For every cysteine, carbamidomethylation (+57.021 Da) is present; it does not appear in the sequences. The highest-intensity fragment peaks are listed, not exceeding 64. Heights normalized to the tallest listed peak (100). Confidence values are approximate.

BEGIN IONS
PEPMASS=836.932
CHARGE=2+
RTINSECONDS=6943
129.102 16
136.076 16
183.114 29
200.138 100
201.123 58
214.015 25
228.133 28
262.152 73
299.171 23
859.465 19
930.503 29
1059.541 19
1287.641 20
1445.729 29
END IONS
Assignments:
- 262.15: y(2)
- 859.47: y(8)
- 930.50: y(9)
- 1059.54: y(10)
- 1445.73: y(14)
- 228.13: b(2)
- 200.14: a(2)
- 299.17: internal QAV
Possible identities:
  NLGTDLEAAIQAVDSR: fairly high, 90%
Mods: none | Matched intensity: 66% | Backbone bonds with an ion: 5 of 15 | Neutral mass: 1671.849 Da

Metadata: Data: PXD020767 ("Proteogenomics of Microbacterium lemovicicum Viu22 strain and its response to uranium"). Source species: Microbacterium sp. LEw-1055. Sample conditions: strain: Viu22. Proteolysis was carried out with trypsin. Data were collected on Q Exactive HF.